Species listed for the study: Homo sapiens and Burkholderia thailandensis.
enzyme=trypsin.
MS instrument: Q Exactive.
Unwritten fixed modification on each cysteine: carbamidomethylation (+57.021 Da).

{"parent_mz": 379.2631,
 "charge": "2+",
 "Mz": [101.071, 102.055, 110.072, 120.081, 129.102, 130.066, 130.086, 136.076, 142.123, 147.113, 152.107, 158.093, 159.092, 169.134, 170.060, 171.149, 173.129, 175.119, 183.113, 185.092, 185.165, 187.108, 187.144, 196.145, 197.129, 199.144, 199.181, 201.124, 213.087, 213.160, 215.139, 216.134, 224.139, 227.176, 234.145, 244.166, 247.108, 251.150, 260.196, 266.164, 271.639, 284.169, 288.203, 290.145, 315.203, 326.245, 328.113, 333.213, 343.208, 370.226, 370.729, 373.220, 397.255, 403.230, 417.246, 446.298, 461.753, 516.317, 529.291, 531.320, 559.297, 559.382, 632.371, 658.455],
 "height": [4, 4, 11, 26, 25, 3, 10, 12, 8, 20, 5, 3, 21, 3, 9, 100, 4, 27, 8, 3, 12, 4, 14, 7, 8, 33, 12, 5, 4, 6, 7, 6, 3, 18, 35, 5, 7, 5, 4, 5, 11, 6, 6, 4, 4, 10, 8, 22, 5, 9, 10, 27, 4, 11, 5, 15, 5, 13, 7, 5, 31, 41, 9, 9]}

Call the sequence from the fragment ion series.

The neutral mass calculated from the precursor m/z 379.2631 and charge 2+ is 756.512 Da.

The y series goes from the C-terminus, and its starting value is water plus a proton (19.018):
y1 147.113: +128.095 = K
y2 234.145: +87.032 = S
y3 333.213: +99.068 = V
y4 446.298: +113.085 = L/I
y5 559.382: +113.084 = L/I
y6 658.455: +99.073 = V
Remaining mass between the last y ion and MH+: 99.06 = V

Calculated mass 756.511 Da; matched peptide VVILVSK. Telling L from I takes more than these masses.

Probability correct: 99%
Peak assignments:
129.102: y1-H2O
130.086: y1-NH3
147.113: y1
171.149: a2
199.144: b2
215.139: y4-NH3++
216.134: y2-H2O
234.145: y2
315.203: y3-H2O
326.245: int VIL
333.213: y3
446.298: y4
559.382: y5
658.455: y6